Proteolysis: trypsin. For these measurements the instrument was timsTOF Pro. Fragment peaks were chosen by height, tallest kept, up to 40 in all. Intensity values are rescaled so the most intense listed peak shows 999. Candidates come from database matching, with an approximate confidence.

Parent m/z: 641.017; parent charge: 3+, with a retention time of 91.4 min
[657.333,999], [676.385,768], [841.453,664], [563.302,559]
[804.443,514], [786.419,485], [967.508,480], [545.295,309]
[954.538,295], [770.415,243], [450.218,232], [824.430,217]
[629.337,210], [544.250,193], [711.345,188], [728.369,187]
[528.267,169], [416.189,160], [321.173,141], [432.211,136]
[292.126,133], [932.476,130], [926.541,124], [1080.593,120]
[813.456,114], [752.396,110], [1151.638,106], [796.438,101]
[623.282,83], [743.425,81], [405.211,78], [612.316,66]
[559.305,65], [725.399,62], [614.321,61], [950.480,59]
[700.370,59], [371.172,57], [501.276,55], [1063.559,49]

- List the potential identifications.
  LPFGNQLALYQILESSK
Estimated confidence: 99%
Other candidates: -

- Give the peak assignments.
  292.126 int YQ, 321.173 y3, 405.211 int LYQ, 416.189 int PFGN, 432.211 y4-H2O, 450.218 y4, 544.250 int PFGNQ, 545.295 y5-H2O, 563.302 y5, 629.337 a6, 657.333 b6, 676.385 y6, 770.415 b7, 804.443 y7, 813.456 a8, 824.430 b8-NH3, 841.453 b8, 926.541 a9, 950.480 y8-NH3, 954.538 b9, 967.508 y8, 1063.559 y9-NH3, 1080.593 y9